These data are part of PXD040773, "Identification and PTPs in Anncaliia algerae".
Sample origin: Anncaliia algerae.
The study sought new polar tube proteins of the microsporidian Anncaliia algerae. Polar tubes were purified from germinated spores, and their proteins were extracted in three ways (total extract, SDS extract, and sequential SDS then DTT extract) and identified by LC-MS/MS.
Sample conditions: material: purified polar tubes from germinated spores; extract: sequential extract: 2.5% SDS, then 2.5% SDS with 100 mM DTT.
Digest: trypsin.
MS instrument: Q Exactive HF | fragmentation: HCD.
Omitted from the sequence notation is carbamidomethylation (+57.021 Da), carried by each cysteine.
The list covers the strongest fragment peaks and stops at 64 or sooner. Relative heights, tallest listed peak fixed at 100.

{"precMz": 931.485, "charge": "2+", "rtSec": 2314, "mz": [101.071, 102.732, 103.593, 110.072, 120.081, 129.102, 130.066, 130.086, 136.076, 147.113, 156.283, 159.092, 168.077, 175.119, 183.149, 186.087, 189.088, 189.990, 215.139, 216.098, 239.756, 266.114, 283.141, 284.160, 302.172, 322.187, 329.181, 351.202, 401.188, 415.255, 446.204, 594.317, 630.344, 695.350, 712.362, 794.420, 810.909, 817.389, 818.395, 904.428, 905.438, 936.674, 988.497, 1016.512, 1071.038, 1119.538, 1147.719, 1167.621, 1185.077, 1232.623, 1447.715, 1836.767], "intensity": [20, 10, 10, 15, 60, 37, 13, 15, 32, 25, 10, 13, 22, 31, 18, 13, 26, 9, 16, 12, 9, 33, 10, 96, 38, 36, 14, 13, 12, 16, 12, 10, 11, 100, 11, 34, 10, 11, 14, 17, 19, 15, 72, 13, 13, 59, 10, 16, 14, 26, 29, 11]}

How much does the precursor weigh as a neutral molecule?
1860.955 Da, which is the difference m/z − 1.00728 multiplied by 2.

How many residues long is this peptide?
16 residues.

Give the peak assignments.
* 110.072 = imm(H)
* 120.081 = imm(F)
* 175.119 = y1
* 189.088 = b2
* 215.139 = int(TL)
* 216.098 = int(NT)
* 284.160 = b3-H2O
* 302.172 = b3
* 322.187 = y2
* 329.181 = int(INT)
* 415.255 = b4
* 630.344 = b6
* 695.350 = y5
* 794.420 = y6
* 988.497 = y8
* 1119.538 = y9
* 1167.621 = b11
* 1232.623 = y10
* 1447.715 = y12

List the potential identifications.
STLINTLMGHVPFEFR (almost certain)

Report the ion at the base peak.
The ion at m/z 695.350 is y5, corresponding to the last 5 residues (PFEFR), charge 1+.

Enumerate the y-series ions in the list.
y1, y2, y5, y6, y8, y9, y10 and y12.

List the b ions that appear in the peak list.
b2, b3, b4, b6 and b11.